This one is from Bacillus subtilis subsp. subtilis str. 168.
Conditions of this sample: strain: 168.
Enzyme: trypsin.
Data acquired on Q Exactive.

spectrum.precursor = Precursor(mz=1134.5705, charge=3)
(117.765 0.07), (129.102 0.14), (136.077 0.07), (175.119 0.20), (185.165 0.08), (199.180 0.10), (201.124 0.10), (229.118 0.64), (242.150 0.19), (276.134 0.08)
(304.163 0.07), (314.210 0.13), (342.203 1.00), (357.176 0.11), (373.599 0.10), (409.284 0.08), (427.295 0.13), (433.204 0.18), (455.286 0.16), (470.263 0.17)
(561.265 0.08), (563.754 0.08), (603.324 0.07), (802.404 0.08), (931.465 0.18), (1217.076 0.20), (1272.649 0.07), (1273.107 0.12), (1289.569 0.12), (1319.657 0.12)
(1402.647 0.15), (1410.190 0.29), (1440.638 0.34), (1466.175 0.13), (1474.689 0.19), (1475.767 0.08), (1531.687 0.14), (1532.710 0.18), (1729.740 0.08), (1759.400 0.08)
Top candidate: LDLIQFQLEEIESAKLELNEDEQLQEER
Confidence: 90%
Formula: C147H237N37O55; Precursor mass error: +0.3 ppm; Intensity explained: 64%; Bond coverage: 13 of 27; Neutral mass: 3400.690 Da; Order taken from the database: L1-D2, F6-L16, N19-D21, Q23-L24
Peak identities:
175.119  y1+
201.124  a2+
229.118  b2+
242.150  IQ internal
276.134  QF internal
304.163  y2+
314.210  a3+
342.203  b3+
357.176  ELN internal
427.295  a4+
433.204  y3+
455.286  b4+
470.263  DLIQ internal
561.265  y4+
802.404  y6+
931.465  y7+
1289.569  y10+
1402.647  y11+
1410.190  y23++
1531.687  y12+